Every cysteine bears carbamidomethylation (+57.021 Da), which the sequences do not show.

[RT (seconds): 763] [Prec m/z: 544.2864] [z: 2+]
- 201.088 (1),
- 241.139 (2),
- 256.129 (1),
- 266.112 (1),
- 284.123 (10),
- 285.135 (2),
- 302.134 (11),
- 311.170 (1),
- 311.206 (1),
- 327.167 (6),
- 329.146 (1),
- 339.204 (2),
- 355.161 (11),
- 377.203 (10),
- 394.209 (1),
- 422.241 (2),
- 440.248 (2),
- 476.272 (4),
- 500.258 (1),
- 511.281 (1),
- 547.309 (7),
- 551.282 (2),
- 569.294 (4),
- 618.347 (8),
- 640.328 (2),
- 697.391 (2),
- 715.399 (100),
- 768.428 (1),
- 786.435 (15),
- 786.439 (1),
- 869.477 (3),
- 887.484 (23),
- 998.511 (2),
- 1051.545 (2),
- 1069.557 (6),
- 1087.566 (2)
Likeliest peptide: AETAPAAVTEK - 0.99
Mods: none | Bonds covered: 7 of 10 | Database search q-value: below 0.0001 | Neutral mass: 1086.558 Da | Stretches of unproven order: A1-E2, T9-K11
Ions assigned: 377.203: y3; 476.272: y4; 547.309: y5; 618.347: y6; 715.399: y7; 786.435: y8; 887.484: y9; 201.088: b2; 302.134: b3; 697.391: y7-H2O; 768.428: y8-H2O; 869.477: y9-H2O; 998.511: y10-H2O; 500.258: y10-NH3++; 284.123: b3-H2O; 355.161: b4-H2O; 1087.566: prec; 311.170: int APAA; 339.204: int PAAV; 440.248: int PAAVT; 569.294: int PAAVTE

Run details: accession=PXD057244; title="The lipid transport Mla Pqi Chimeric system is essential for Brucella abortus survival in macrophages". Sample from Brucella abortus. The sample: material: cell lysate; extract: Strep-tag affinity pull-down of MpcA (MagStrep XT beads). Enzymatic digestion was performed using trypsin. Measurements were performed with timsTOF Pro as the instrument.